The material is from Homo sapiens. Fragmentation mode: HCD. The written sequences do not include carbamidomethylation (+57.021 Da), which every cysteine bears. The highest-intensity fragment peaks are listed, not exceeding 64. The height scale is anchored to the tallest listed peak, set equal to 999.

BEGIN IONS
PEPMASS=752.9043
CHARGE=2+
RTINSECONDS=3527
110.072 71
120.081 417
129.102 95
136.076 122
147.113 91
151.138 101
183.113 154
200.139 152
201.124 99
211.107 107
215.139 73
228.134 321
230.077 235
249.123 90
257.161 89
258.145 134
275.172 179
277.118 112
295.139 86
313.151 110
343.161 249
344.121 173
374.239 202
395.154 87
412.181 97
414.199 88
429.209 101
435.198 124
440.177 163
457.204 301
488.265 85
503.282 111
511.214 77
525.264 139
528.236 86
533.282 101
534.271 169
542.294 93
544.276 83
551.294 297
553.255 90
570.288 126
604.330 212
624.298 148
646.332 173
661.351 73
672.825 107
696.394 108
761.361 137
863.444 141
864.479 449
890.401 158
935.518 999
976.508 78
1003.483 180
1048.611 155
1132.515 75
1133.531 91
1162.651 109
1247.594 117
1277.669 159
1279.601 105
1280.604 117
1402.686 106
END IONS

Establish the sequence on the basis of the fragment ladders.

Since the precursor at m/z 752.9043 has charge 2+, its neutral mass is 1503.794 Da.

With water plus a proton (19.018) as the starting point, the y ladder from the C-terminus reads:
y1 147.113: +128.095 = K
y2 275.172: +128.059 = Q
y3 374.239: +99.067 = V
y4 503.282: +129.043 = E
y5 604.330: +101.048 = T
y7 864.479: +260.149 = possibly F + L/I (order not shown)
y8 935.518: +71.039 = A
y9 1048.611: +113.093 = L/I
y10 1162.651: +114.040 = N
y11 1277.669: +115.018 = D
From the last y ion to the intact peptide (MH+): 227.13 = possibly A + R, or L/I + N, or Q + V (order not shown)

b series, reading in from the N-terminus, initial value a proton (1.007):
b2 228.134: +227.127 = possibly A + R, or L/I + N, or Q + V (order not shown)
b3 343.161: +115.027 = D
b4 457.204: +114.043 = N
b5 570.288: +113.084 = L/I

Together the steps give <227.127>DNLA<260.149>TEVQK, with each open stretch written as its mass. Each L may be isoleucine.

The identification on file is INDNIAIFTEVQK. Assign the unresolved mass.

The gap of 227.127 is IN, calculated 227.127.
The gap of 260.149 is IF, calculated 260.152.
Total: 1503.793 Da calculated, 1503.794 Da from the precursor.

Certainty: secure, 99%
Labelled peaks:
120.081  imm(F)
129.102  y1-H2O
147.113  y1
200.139  a2
211.107  b2-NH3
228.134  b2
230.077  internal ND
249.123  internal FT
257.161  y2-H2O
258.145  y2-NH3
275.172  y2
343.161  b3
344.121  internal NDN
374.239  y3
414.199  internal DNIA
429.209  a4
440.177  b4-NH3
457.204  b4
503.282  y4
542.294  a5
570.288  b5
604.330  y5
624.298  b6-NH3
864.479  y7
935.518  y8
1048.611  y9
1162.651  y10
1277.669  y11